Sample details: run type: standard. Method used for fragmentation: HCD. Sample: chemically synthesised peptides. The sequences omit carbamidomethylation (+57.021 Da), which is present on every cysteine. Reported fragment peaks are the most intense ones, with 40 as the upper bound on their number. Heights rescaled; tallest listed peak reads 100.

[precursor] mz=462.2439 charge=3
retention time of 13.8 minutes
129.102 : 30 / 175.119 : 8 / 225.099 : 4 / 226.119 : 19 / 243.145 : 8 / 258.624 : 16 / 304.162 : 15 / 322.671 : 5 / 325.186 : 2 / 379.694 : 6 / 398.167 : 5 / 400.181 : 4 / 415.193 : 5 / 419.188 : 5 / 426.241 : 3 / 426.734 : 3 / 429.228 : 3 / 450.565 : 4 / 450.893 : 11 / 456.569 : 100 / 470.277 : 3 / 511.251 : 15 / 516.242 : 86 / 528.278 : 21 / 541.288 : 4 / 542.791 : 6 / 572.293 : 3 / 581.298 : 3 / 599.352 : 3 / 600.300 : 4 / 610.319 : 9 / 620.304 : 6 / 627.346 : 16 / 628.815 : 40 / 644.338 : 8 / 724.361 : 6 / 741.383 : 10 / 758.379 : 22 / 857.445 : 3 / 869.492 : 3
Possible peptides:
1. KGDNLVNKPDER, 0.99
Modified residues: none | Formula: C57H97N19O21 | Explained intensity: 85% | Backbone bonds with an ion: 11 of 11
Peak annotations: y1 175.119, internal NK 243.145, y4²⁺ 258.624, y2 304.162, y5²⁺ 322.671, y6²⁺ 379.694, b4-NH3 398.167, internal GDNL 400.181, b4 415.193, y3 419.188, b8-H2O²⁺ 426.241, b8-NH3²⁺ 426.734, y7²⁺ 429.228, parent-NH3³⁺ 456.569, b5-NH3 511.251, y4 516.242, b5 528.278, b10²⁺ 541.288, y9²⁺ 542.791, a6 599.352, y10²⁺ 600.300, b6-NH3 610.319, y11-NH3²⁺ 620.304, b6 627.346, y11²⁺ 628.815, y5 644.338, b7-NH3 724.361, b7 741.383, y6 758.379, y7 857.445, b8 869.492